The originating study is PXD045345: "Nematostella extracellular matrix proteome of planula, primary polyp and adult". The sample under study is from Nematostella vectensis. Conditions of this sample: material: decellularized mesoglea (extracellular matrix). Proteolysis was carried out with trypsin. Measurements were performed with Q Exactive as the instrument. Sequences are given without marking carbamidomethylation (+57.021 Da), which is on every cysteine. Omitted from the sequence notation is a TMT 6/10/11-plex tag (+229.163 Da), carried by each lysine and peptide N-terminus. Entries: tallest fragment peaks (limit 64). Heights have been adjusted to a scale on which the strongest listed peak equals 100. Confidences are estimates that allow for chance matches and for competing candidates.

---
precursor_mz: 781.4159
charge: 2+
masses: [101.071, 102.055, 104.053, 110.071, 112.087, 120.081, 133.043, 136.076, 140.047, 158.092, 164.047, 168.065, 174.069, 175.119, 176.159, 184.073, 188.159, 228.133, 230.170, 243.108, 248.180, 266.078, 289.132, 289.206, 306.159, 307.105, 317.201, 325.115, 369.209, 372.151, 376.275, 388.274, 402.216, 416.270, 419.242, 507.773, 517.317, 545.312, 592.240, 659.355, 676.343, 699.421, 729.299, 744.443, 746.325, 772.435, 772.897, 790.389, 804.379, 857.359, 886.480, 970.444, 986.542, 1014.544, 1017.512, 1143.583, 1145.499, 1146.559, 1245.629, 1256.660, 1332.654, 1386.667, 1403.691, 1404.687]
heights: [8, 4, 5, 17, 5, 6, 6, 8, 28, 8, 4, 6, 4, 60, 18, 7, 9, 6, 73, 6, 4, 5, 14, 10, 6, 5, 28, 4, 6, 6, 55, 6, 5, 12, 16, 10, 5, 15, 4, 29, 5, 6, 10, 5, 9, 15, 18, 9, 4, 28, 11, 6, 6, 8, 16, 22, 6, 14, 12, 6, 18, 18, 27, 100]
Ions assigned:
| m/z | ion |
|---|---|
| 175.119 | y1 +R |
| 306.159 | y2 +M |
| 419.242 | y3 +I |
| 676.343 | y5 +QE |
| 790.389 | y6 +N |
| 1017.512 | y8 +NI |
| 1146.559 | y9 +E |
| 1245.629 | y10 +V |
| 317.201 | b1 +S |
| 416.270 | b2 +V |
| 545.312 | b3 +E |
| 659.355 | b4 +N |
| 772.435 | b5 +I |
| 886.480 | b6 +N |
| 1014.544 | b7 +Q |
| 1143.583 | b8 +E |
| 1256.660 | b9 +I |
| 158.092 | y1-NH3 |
| 289.132 | y2-NH3 |
| 402.216 | y3-NH3 |
| 289.206 | a1 |
| 388.274 | a2 |
| 517.317 | a3 |
| 744.443 | a5 |
| 986.542 | a7 |
| 772.897 | precursor-NH3++ |
| 372.151 | int NQE |
| 101.071 | immonium Q |
| 102.055 | immonium E |
| 104.053 | immonium M |
| 112.087 | immonium R-NH3 |
| 230.170 | whole tag |
Interpretation: SVENINQEIMR (confidence 99%)
Calculated monoisotopic mass: 1560.8133 Da; Mass error: +2.5 ppm; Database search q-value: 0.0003; Source protein: Vacuolar protein sorting-associated protein 52 homolog (NEMVEDRAFT_v1g87088, A7RMV5); Protein positions: 615-625; Taxon: Nematostella vectensis; Measured neutral mass: 1560.817 Da